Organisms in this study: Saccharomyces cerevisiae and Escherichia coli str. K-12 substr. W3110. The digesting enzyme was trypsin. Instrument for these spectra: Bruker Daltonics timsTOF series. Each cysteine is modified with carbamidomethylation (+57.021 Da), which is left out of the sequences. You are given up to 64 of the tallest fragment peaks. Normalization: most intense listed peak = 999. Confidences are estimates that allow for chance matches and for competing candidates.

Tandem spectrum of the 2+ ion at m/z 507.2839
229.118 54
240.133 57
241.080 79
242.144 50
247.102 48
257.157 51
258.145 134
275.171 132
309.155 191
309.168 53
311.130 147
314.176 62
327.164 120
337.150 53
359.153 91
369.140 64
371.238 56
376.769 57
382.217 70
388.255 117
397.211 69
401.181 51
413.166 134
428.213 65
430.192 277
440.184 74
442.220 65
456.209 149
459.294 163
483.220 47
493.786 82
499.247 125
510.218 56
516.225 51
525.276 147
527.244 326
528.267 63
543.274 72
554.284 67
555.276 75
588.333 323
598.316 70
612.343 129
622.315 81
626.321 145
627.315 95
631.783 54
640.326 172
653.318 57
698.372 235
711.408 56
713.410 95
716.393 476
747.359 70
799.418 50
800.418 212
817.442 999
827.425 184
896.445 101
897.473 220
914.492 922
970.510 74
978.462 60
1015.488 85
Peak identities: 258.145: y2-NH3, 275.171: y2, 309.155: internal PTQ-H2O, 327.164: internal PTQ, 359.153: internal TQE, 388.255: y3, 430.192: internal TQEA, 456.209: internal PTQE, 459.294: y4, 527.244: internal PTQEA, 555.276: b5, 588.333: y5, 640.326: internal PTQEAI, 716.393: y6, 800.418: y7-NH3, 817.442: y7, 897.473: y8-NH3, 914.492: y8
Candidates:
- VPTQEAIQK (confidence 0.99)
Formula: C44H76N12O15; Theoretical neutral mass: 1012.5553 Da; Bond coverage: 7 of 8; Source protein: Isocitrate lyase (aceA, P0A9G6); Position in protein: 204-212; Protein's organism: Escherichia coli; Measured neutral mass: 1012.553 Da